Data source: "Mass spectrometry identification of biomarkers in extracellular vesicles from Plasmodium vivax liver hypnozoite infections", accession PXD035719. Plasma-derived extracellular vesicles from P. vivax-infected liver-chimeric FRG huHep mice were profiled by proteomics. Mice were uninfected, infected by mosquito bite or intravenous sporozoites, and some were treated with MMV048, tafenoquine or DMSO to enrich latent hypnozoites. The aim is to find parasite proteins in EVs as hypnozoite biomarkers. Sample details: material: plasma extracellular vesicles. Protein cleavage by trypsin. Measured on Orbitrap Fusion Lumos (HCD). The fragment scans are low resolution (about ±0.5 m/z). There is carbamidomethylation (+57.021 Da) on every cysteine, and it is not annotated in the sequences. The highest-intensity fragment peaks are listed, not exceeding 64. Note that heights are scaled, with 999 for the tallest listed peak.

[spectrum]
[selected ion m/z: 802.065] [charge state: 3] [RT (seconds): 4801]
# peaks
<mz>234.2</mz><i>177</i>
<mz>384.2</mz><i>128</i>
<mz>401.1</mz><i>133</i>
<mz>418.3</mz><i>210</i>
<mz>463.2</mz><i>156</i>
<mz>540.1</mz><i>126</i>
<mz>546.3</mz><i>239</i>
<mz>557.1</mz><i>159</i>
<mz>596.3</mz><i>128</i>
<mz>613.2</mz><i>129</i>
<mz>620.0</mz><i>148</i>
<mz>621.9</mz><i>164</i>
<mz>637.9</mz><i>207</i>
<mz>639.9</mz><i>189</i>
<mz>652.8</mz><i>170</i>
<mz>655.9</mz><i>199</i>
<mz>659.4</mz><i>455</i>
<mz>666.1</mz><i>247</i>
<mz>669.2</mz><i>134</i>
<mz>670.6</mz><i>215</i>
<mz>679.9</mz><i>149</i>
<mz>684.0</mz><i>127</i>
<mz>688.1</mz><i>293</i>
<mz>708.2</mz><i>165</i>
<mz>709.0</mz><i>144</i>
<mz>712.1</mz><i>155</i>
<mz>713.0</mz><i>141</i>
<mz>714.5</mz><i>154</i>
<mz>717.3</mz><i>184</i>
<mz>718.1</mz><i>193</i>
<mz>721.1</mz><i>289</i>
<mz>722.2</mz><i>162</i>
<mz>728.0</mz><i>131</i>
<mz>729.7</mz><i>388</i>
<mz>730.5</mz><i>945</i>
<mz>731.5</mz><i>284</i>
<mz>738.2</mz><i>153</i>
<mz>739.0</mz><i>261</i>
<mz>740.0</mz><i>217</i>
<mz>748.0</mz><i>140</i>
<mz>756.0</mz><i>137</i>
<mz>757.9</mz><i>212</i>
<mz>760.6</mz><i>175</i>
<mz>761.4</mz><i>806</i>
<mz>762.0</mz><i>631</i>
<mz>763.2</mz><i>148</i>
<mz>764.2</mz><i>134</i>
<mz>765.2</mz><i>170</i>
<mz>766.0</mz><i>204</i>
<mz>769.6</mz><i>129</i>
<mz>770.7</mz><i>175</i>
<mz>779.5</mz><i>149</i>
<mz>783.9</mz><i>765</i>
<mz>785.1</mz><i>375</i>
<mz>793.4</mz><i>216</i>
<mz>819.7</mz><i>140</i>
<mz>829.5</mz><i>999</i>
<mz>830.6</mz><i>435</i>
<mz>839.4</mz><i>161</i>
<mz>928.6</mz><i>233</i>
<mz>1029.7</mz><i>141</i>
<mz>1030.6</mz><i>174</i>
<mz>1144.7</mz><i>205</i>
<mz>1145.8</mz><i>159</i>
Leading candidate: QQNSHGGFSSTQDTVVALQALSK via the M+1 peak - outside chance, 30%; alternatively QQN[Deamidated]SHGGFSSTQDTVVALQALSK - outside chance, 20%; alternatively QQ[Deamidated]NSHGGFSSTQDTVVALQALSK - outside chance, 15%; alternatively QQNSHGGFSSTQ[Deamidated]DTVVALQALSK - outside chance, 10%
What each peak is under the best match: 234.2: y2 | 418.3: y4 | 546.3: y5 | 659.4: y6 | 730.5: y7 | 829.5: y8 | 928.6: y9 | 1029.7: y10 | 1144.7: y11 | 688.1: b13^2 | 731.5: y7+i | 830.6: y8+i | 1145.8: y11+i